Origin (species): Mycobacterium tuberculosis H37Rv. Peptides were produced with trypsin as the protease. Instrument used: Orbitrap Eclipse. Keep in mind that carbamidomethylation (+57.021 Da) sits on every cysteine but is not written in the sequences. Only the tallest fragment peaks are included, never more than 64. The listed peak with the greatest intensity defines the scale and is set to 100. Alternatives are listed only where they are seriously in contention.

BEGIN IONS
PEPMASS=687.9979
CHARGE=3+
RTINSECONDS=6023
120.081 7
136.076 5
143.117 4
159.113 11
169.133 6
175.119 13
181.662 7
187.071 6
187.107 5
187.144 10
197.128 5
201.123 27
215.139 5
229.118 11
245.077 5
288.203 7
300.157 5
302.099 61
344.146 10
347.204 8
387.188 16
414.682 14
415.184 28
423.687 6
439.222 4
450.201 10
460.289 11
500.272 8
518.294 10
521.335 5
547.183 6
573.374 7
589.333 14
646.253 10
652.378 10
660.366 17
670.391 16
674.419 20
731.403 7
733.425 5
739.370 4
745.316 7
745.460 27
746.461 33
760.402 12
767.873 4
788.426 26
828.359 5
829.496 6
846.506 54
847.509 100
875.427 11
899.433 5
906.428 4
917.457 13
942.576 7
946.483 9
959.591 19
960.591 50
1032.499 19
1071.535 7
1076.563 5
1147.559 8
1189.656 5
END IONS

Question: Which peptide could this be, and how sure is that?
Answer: CAAEDVVTALDEGAAATELR, confident

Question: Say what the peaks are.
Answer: y1 175.119, y2 288.203, y4 518.294, b5 547.183, y5 589.333, b6 646.253, y6 660.366, y7 731.403, b7 745.316, y8 788.426, b8-18 828.359, y9 917.457, y10 1032.499

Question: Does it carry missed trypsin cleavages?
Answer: No missed sites.

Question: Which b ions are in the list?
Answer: b5, b6 and b7.